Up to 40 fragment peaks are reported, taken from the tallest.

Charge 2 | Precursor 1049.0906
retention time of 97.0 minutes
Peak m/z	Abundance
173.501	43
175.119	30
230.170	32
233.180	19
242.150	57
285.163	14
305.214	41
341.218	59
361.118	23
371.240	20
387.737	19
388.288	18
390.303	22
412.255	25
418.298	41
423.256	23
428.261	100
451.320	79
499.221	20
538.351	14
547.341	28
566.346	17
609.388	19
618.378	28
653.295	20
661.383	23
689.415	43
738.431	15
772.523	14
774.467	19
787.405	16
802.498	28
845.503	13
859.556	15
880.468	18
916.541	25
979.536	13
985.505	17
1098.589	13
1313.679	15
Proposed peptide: (+304.21)-IEAALWEEIEASK(+304.21) (99%)
Mods: a TMTpro tag on the N-terminus and a TMTpro tag on K13 | Chemical formula: C83[13C]14H155N17[15N]4O29 | Theoretical neutral mass: 2096.1651 Da | Explained intensity: 33% | Bonds covered: 9 of 12 | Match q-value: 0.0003 | Measured neutral mass: 2096.167 Da
Matched peaks:
y1+	451.320
b4+	689.415
cleaved tag	305.214
b1+	418.298
b2+	547.341
b5+	802.498
b3+	618.378
a1+	390.303
y3+	609.388
y4+	738.431
y2+	538.351
Looks chimeric with: (+304.21)-VEQIAAIAQELNELDYHDAVNVNDR, 3+, precursor 1048.54. Ions: y1+ 175.119, b3+ 661.383, b4+ 774.467, y7+ 787.405, b5+ 845.503, b6+ 916.541

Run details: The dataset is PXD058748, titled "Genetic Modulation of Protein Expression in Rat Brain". Sample species: Rattus norvegicus. Sample details: material: whole brain. The protein sample was treated with trypsin for digestion. The fragmentation method was HCD, and the measurements were made on Orbitrap Fusion.